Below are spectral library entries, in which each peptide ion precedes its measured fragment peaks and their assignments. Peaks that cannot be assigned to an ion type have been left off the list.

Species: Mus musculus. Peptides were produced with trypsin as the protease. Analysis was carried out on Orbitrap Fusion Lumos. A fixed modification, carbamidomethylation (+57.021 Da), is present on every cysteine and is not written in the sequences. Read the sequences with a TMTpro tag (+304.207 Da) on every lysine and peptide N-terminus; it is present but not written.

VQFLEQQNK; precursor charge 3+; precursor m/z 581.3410
120.080: 29 "immonium F";
243.133: 4 "LE internal";
305.214: 32 "intact tag";
376.287: 11 "a1";
404.282: 45 "b1";
451.319: 52 "y1";
504.346: 5 "a2";
532.341: 100 "b2";
548.336: 5 "y2-NH3";
565.362: 38 "y2";
651.414: 26 "a3";
676.394: 11 "y3-NH3";
679.409: 98 "b3";
693.420: 11 "y3";
764.498: 7 "a4";
792.492: 25 "b4";
803.468: 7 "y4-H2O";
804.452: 8 "y4-NH3";
921.534: 17 "b5"
How sure: almost certain

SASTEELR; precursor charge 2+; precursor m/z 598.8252
112.087: 11 "immonium R-NH3";
158.092: 26 "y1-NH3";
175.118: 100 "y1";
271.176: 18 "y2-NH3";
288.202: 63 "y2";
305.214: 59 "intact tag";
392.245: 15 "b1";
417.245: 15 "y3";
550.314: 9 "b3";
651.364: 14 "b4";
780.403: 17 "b5";
909.447: 16 "b6"
How sure: almost certain

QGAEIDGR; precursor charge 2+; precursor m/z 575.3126
112.087: 3 "immonium R-NH3";
157.108: 1 "y1-H2O";
158.092: 9 "y1-NH3";
175.119: 12 "y1";
215.113: 8 "y2-NH3";
232.140: 100 "y2";
258.108: 4 "GAE internal";
305.214: 4 "intact tag";
330.140: 6 "y3-NH3";
347.167: 4 "y3";
371.192: 1 "GAEI internal";
405.277: 3 "a1";
433.272: 7 "b1";
443.224: 1 "y4-NH3";
460.250: 9 "y4";
490.294: 6 "b2";
533.335: 3 "a3";
561.331: 7 "b3";
589.293: 2 "y5";
660.329: 2 "y6";
662.378: 4 "a4";
690.373: 17 "b4";
700.324: 1 "y7-NH3";
717.351: 7 "y7";
803.455: 2 "b5";
918.482: 8 "b6"
How sure: almost certain

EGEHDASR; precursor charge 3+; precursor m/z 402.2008
110.071: 100 "immonium H";
112.087: 5 "immonium R-NH3";
141.065: 2 "AS-H2O internal";
158.092: 13 "y1-NH3";
159.076: 6 "AS internal";
175.118: 31 "y1";
187.071: 6 "GE internal";
245.124: 12 "y2-NH3";
253.092: 10 "HD internal";
262.150: 8 "y2";
305.214: 15 "intact tag";
306.119: 5 "GEH-H2O internal";
315.177: 5 "y3-H2O";
316.161: 3 "y3-NH3";
324.129: 6 "GEH internal";
333.187: 49 "y3";
379.192: 4 "b4++";
406.261: 5 "a1";
430.203: 4 "y4-H2O";
431.187: 5 "y4-NH3";
434.256: 22 "b1";
436.706: 4 "b5++";
439.156: 4 "GEHD internal";
448.214: 58 "y4";
491.277: 22 "b2";
568.246: 3 "y5-NH3";
585.272: 44 "y5";
592.325: 22 "a3";
620.319: 27 "b3";
714.316: 3 "y6";
753.324: 3 "y7-H2O";
771.335: 20 "y7"
How sure: almost certain